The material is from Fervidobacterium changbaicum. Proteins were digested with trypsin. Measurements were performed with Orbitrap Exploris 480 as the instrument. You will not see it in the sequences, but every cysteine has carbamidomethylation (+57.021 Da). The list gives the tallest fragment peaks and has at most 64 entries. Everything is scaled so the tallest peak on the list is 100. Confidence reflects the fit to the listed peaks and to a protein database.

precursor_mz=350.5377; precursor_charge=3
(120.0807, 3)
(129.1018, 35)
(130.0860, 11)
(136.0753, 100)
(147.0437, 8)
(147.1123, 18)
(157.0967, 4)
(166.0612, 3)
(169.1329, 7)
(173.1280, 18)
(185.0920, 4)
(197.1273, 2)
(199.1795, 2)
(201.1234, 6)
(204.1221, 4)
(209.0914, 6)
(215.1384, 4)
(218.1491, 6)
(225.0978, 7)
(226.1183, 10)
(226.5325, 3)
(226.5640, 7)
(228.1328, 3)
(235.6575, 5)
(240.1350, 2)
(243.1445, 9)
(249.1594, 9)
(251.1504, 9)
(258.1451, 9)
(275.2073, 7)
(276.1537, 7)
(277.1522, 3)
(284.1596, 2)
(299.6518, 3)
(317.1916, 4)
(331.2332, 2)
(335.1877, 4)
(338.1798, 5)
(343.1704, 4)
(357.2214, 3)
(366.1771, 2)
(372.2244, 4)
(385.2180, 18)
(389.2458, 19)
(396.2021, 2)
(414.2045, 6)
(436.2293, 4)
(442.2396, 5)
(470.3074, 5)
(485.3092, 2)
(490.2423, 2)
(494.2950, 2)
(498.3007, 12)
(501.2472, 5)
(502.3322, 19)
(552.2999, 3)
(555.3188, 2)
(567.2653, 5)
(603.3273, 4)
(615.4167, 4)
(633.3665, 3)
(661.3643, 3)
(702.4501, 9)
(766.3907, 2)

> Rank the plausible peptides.
- IRDLYLEK | very strong

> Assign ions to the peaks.
y1-H2O at 129.1018, y1-NH3 at 130.0860, Y immonium at 136.0753, y1 at 147.1123, int. LY-CO at 249.1594, y2-H2O at 258.1451, y2 at 276.1537, int. LY at 277.1522, a3 at 357.2214, b3 at 385.2180, a4 at 470.3074, b4 at 498.3007, y4 at 552.2999, a5 at 633.3665, b5 at 661.3643

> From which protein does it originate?
DUF4416 domain-containing protein (CBS1_05775, A0ABX5QS15), residues 166 to 173.

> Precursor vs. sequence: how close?
Theory gives m/z 350.5378; the error is then -0.4 ppm.

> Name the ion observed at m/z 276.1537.
m/z 276.1537 is identified as y2, representing the last 2 residues (EK), charge 1+.

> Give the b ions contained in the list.
b3, b4 and b5.